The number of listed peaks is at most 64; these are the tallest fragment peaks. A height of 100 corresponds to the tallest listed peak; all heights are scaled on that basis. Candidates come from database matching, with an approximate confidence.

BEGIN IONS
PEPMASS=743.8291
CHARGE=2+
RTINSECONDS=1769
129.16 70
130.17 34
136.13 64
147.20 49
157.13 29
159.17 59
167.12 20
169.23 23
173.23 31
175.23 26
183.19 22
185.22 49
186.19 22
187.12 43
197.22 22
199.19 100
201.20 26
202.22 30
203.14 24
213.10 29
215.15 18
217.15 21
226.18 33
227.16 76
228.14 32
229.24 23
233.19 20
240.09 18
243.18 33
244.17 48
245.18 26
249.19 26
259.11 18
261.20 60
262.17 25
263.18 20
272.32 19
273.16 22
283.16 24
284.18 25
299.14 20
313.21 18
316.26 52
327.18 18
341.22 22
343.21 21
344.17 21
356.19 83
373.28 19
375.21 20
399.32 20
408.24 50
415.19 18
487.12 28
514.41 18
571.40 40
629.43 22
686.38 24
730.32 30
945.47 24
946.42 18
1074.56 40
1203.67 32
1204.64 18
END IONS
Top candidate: VSPEEMQDYFNK
Assignment confidence: 0.99
Other possibilities: -
Modified residues: none | Molecular formula: C65H95N15O23S | Monoisotopic mass: 1485.6446 Da | Mass error: -0.6 ppm | Backbone bonds with an ion: 9 of 11 | From protein: Eukaryotic translation initiation factor 4 gamma isoform X3 (Eif4g, A0A7M7L5B9) | Protein's organism: Apis mellifera
Peak labels: 147.20 (y1 +K), 261.20 (y2 +N), 408.24 (y3 +F), 571.40 (y4 +Y), 686.38 (y5 +D), 945.47 (y7 +MQ), 1074.56 (y8 +E), 1203.67 (y9 +E), 187.12 (b2 +VS), 284.18 (b3 +P), 129.16 (y1-H2O), 243.18 (y2-H2O), 244.17 (y2-NH3), 169.23 (b2-H2O), 159.17 (a2), 514.41 (a5), 136.13 (immonium Y), 946.42 (y7 isotope), 1204.64 (y9 isotope)

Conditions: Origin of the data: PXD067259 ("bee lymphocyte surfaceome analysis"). Organism of origin: Apis mellifera. The study maps the cell surface proteome (surfaceome) of honey bee hemocytes to catalogue proteins that mediate immune cell interactions. Hemocytes were shaved with trypsin to release surface peptides, which were analysed by shotgun proteomics alongside transcriptomics. Experimental condition: material: hemocytes; extract: cell-surface tryptic shaving peptides. The digesting enzyme was trypsin. For these measurements the instrument was Orbitrap Exploris 240 and fragmentation was done by HCD. The fragment scans are low resolution (about ±0.5 m/z).